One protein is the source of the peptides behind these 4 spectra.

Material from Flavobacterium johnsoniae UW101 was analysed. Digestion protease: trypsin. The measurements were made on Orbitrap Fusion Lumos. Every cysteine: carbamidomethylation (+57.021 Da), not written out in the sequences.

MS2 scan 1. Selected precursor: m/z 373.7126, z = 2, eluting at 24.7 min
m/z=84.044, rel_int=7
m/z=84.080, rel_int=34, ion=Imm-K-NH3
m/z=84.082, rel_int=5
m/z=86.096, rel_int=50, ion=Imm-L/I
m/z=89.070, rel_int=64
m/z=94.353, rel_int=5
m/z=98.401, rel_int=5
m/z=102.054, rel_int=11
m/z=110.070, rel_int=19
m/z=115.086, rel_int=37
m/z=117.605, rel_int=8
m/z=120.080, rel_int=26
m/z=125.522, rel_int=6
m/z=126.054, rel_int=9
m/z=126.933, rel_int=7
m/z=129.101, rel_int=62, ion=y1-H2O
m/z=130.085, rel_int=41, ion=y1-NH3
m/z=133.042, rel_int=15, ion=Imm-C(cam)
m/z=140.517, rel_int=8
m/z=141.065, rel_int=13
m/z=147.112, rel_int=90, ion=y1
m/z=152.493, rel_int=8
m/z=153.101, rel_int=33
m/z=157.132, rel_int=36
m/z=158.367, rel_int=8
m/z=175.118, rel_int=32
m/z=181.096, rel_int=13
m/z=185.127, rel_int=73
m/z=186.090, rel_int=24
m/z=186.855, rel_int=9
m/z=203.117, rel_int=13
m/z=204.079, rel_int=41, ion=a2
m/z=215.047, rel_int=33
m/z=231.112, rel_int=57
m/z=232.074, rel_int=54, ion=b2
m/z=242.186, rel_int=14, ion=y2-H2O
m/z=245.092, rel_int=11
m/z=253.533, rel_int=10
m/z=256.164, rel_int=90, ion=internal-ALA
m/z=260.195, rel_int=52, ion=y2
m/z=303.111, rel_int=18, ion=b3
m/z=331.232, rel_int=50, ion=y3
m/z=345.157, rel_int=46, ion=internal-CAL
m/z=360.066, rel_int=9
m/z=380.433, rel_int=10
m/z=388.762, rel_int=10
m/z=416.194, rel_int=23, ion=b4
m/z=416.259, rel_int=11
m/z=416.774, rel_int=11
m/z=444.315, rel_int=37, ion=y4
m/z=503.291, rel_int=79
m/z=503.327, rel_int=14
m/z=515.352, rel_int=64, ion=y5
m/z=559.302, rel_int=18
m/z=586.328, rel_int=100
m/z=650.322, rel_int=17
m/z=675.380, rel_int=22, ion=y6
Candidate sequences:
* ACALALK [99%]

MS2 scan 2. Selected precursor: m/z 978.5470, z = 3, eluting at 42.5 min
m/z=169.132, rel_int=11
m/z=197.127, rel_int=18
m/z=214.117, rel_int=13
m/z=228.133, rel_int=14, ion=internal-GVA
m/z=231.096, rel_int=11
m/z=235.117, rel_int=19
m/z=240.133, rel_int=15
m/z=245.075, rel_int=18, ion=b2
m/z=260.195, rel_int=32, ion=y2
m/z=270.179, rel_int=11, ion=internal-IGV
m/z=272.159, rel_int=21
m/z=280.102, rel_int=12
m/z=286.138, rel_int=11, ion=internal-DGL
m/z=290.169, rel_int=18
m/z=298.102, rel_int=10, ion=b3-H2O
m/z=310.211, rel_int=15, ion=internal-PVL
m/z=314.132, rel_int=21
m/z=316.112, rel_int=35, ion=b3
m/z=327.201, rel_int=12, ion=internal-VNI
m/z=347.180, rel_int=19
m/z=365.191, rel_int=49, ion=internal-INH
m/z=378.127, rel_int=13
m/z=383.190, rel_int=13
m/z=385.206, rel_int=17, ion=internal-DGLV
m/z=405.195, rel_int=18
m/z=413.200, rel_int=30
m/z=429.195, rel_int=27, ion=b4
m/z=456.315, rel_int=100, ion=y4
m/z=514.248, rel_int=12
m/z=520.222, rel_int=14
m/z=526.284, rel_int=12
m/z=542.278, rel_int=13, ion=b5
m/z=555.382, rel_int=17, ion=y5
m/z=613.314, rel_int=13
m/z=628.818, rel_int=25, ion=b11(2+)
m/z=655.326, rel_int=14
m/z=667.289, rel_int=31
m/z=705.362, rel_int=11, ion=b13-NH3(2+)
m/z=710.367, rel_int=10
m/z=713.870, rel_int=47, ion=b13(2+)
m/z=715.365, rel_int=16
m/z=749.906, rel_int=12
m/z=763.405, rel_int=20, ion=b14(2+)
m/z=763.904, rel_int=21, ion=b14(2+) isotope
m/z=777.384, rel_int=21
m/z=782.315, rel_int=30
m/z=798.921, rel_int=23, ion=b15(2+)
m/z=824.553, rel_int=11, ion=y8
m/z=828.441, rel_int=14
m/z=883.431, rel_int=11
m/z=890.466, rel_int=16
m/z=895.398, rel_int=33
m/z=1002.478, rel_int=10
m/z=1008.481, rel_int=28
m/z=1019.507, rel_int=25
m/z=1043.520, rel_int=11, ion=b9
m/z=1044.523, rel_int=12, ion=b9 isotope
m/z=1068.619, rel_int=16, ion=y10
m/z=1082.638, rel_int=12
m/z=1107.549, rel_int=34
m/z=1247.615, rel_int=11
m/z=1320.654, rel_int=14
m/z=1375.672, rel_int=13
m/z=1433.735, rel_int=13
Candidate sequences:
* EDAIIINHHVNIGVAVAVEDGLVVPVLK [98%]

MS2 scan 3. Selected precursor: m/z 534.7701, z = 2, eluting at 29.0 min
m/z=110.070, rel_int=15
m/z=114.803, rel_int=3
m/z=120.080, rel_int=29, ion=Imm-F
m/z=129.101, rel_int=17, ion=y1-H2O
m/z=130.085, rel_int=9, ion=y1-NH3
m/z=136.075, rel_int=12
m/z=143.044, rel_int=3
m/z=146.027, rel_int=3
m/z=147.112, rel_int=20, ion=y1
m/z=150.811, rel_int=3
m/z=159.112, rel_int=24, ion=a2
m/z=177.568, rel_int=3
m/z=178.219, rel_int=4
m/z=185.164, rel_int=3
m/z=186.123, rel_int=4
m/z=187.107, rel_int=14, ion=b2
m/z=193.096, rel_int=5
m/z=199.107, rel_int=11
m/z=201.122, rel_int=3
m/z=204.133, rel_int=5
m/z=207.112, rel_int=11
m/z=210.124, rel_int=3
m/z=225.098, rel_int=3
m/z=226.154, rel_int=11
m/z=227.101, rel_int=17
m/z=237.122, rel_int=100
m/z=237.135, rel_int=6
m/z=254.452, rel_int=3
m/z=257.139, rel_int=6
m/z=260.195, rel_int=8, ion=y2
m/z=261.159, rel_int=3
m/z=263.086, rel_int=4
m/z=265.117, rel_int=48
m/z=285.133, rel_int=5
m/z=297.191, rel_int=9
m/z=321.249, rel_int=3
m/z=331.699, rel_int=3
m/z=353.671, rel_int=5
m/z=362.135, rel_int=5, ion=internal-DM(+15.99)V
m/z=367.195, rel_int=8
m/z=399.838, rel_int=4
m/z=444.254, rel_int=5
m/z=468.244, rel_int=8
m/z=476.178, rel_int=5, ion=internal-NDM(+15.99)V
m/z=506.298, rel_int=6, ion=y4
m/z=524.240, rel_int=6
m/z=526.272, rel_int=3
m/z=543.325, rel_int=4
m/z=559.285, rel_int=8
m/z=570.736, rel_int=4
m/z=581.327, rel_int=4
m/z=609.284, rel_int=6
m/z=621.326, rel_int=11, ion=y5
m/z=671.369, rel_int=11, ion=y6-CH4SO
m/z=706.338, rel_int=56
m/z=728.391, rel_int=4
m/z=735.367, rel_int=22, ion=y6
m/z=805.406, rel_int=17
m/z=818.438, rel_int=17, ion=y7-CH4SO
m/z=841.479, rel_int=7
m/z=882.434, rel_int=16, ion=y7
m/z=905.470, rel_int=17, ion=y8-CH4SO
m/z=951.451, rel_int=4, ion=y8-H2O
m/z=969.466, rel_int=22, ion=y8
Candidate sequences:
* VSFNDM(+15.99)VIK [99%]

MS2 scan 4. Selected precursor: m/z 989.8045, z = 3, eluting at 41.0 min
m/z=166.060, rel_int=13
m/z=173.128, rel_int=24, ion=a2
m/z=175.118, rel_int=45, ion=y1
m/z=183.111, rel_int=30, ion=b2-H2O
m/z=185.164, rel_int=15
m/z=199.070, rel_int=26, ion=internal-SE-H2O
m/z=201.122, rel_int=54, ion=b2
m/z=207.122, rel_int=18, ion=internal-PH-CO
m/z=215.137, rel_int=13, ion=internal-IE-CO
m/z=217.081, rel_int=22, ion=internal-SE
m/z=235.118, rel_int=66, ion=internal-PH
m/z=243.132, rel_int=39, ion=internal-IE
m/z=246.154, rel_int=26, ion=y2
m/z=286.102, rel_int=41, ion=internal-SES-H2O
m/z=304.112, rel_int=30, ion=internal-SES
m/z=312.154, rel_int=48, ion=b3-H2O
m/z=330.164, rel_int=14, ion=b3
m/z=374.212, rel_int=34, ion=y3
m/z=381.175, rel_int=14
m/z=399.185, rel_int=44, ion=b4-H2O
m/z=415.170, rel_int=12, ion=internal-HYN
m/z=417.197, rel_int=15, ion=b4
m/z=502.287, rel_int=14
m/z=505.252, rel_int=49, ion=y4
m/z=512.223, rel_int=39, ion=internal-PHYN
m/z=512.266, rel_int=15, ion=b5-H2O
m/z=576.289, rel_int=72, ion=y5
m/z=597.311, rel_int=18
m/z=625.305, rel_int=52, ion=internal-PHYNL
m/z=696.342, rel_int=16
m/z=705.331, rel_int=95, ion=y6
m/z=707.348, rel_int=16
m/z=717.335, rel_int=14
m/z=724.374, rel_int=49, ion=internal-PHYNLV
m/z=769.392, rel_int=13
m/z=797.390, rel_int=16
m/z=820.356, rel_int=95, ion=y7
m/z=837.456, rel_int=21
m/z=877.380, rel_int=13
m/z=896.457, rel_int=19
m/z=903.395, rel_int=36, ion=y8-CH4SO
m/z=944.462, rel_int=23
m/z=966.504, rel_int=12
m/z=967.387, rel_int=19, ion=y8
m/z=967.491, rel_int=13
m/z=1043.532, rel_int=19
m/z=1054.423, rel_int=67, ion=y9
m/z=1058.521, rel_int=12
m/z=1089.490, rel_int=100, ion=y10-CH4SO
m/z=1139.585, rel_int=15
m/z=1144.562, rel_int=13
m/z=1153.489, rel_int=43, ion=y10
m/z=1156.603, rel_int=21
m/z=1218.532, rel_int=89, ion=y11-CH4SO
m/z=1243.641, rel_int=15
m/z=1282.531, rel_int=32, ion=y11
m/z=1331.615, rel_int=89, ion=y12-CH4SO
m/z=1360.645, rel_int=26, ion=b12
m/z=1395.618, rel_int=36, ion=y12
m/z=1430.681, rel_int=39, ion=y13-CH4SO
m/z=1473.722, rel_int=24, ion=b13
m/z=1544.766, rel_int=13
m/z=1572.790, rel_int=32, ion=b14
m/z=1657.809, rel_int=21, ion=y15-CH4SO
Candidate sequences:
* LSESLFTAPHYNLVIEVSM(+15.99)DEAMQAR [99%]

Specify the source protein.
Dihydrolipoamide acetyltransferase component of pyruvate dehydrogenase complex (Fjoh_1552, A5FJN7).

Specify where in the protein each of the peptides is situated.
LSESLFTAPHYNLVIEVSMDEAMQAR (338-363), VSFNDMVIK (374-382), ACALALK (383-389), EDAIIINHHVNIGVAVAVEDGLVVPVLK (400-427).

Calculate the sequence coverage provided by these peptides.
70 of the 545 residues, or 13%.